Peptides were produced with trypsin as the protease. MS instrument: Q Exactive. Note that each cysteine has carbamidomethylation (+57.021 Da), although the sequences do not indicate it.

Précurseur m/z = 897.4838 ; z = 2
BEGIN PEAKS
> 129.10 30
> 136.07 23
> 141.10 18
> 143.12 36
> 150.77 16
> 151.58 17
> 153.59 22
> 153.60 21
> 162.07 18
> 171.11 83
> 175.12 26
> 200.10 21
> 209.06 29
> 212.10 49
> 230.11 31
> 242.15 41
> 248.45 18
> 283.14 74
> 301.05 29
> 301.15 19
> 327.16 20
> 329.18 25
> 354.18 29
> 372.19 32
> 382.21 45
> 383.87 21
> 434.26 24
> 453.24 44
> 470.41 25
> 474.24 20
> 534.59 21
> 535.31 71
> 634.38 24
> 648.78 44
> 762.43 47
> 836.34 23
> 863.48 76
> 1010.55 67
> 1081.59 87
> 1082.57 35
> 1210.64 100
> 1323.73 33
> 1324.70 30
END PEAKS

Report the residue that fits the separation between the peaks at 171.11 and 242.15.
The separation is 71.04, consistent with alanine (A) at residue mass 71.04.

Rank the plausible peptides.
1) VAAGTALEAFTGAVTSSLK | 99%

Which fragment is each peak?
434.26 (y4) | 535.31 (y5) | 634.38 (y6) | 762.43 (y8) | 863.48 (y9) | 1010.55 (y10) | 1081.59 (y11) | 1210.64 (y12) | 1323.73 (y13) | 171.11 (b2) | 242.15 (b3) | 129.10 (y1-H2O) | 382.21 (b5-H2O) | 453.24 (b6-H2O) | 143.12 (a2) | 200.10 (internal AAG) | 212.10 (internal AGT-H2O) | 230.11 (internal AGT) | 301.15 (internal AAGT) | 329.18 (internal TGAV)

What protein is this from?
HU, DNA-binding transcriptional regulator, beta subunit (hupB, A0A0K2G735), residues 19 to 37.

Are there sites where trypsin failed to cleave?
There are none.

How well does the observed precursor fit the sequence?
Using the theoretical m/z of 897.4858, one obtains an error of -2.2 ppm.